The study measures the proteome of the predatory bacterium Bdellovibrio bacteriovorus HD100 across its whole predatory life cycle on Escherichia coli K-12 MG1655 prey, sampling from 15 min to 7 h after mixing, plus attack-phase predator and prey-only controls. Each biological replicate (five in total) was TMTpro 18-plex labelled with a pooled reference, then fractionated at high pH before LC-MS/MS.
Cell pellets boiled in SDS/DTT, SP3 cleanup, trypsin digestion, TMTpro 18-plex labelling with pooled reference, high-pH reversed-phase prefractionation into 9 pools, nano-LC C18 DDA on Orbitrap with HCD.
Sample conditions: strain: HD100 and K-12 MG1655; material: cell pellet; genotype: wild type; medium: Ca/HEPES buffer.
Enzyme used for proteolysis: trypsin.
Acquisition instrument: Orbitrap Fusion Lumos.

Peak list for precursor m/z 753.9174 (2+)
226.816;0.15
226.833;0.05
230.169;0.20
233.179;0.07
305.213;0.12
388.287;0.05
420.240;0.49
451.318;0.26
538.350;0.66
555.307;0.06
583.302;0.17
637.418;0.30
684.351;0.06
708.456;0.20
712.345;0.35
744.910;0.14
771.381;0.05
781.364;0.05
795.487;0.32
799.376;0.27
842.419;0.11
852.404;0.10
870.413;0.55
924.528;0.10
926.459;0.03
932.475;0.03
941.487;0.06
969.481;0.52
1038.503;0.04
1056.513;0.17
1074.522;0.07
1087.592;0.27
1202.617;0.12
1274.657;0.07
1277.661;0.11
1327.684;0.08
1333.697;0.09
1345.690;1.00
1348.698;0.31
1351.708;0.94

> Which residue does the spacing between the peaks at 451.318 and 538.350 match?
A gap of 87.032 fits serine (S), residue mass 87.032.

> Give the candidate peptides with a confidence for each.
[TMTpro]-DYESAVSK[TMTpro]
Certainty: firm, 99%
Other contenders: -

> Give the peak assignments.
m/z 451.318: y1
m/z 538.350: y2
m/z 637.418: y3
m/z 708.456: y4
m/z 795.487: y5
m/z 924.528: y6
m/z 1087.592: y7
m/z 420.240: b1
m/z 583.302: b2
m/z 712.345: b3
m/z 799.376: b4
m/z 870.413: b5
m/z 969.481: b6
m/z 1056.513: b7
m/z 781.364: b4-H2O
m/z 852.404: b5-H2O
m/z 1038.503: b7-H2O
m/z 555.307: a2
m/z 684.351: a3
m/z 771.381: a4
m/z 842.419: a5
m/z 941.487: a6
m/z 744.910: parent-H2O^2+
m/z 305.213: cleaved tag

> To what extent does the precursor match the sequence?
We calculate m/z 753.9184, so the error is -1.3 ppm.

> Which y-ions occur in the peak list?
y1, y2, y3, y4, y5, y6 and y7.